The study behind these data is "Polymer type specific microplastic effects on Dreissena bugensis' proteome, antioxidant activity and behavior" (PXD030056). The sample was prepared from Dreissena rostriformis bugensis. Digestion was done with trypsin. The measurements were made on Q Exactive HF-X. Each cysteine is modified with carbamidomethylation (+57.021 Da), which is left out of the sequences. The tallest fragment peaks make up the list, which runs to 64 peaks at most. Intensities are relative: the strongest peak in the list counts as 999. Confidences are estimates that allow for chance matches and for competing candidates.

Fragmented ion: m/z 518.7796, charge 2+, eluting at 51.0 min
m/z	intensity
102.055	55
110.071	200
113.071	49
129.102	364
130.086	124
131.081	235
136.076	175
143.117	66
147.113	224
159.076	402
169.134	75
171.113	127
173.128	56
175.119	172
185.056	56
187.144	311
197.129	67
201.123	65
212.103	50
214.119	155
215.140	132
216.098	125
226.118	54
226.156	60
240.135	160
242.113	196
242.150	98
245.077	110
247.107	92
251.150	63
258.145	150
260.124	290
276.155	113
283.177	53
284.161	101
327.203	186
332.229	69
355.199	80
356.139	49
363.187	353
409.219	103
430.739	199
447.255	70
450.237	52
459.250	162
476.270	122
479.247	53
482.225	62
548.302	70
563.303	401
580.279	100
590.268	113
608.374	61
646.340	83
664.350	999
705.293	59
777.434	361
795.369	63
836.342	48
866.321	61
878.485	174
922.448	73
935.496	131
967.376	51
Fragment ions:
102.055: immonium E
129.102: y1-H2O+
130.086: y1-NH3+
131.081: a2+
147.113: y1+
159.076: b2+
173.128: internal SL-CO
187.144: internal TL-CO
197.129: internal TL-H2O
201.123: internal SL
215.140: internal TL
242.113: b3-H2O+
258.145: y2-H2O+
260.124: b3+
276.155: y2+
355.199: b4-H2O+
363.187: y3+
430.739: y8-H2O++
459.250: y4-NH3+
476.270: y4+
563.303: y5+
646.340: y6-H2O+
664.350: y6+
777.434: y7+
878.485: y8+
935.496: y9+
Plausible peptides: {"TGTLTSLSEK": "secure"}
Molecular formula: C43H77N11O18; Calculated mass: 1035.5448 Da; Mass error: -0.2 ppm; Backbone bonds with an ion: 9 of 9; Neutral mass: 1035.545 Da